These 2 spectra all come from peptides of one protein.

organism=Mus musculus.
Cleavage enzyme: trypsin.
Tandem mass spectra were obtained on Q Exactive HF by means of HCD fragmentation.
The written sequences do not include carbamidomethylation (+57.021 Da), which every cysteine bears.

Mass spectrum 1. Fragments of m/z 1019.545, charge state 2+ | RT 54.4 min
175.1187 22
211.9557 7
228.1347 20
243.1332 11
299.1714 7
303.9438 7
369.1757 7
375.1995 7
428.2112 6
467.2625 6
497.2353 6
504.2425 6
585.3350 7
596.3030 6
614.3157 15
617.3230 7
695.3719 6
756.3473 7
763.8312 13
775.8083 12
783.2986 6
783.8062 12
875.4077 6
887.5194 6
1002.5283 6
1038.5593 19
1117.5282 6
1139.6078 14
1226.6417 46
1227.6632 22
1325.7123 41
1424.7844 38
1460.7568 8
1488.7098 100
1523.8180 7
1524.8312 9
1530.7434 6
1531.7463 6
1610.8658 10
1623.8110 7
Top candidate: VQAESVVVSTPVQEFYKK (0.99)
Ion assignments: 228.1347 = b2 | 299.1714 = b3 | 428.2112 = b4 | 497.2353 = b5-H2O | 504.2425 = int(VQEF) | 585.3350 = y4 | 596.3030 = b6-H2O | 614.3157 = b6 | 695.3719 = b7-H2O | 1038.5593 = y8 | 1139.6078 = y9 | 1226.6417 = y10 | 1325.7123 = y11 | 1424.7844 = y12 | 1610.8658 = y14

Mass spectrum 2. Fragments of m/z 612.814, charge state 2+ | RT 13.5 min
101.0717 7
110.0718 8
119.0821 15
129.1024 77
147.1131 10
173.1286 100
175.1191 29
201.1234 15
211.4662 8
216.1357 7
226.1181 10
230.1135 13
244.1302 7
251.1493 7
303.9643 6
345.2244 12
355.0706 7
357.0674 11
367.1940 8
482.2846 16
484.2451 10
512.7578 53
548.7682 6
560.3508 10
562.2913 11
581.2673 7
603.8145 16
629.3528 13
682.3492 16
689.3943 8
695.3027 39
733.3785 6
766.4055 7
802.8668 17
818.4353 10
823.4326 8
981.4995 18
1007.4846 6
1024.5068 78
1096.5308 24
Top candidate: TVGGSGHFHAVR (0.99)
Ion assignments: 110.0718 = immonium H | 173.1286 = a2 | 175.1191 = y1 | 201.1234 = b2 | 345.2244 = y3 | 482.2846 = y4 | 484.2451 = y9^2 | 512.7578 = y10^2 | 562.2913 = y11^2 | 603.8145 = precursor-H2O^2 | 629.3528 = y5 | 766.4055 = y6 | 823.4326 = y7 | 1007.4846 = y10-NH3 | 1024.5068 = y10

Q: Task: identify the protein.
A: Obscurin (Obscn, A2AAJ9).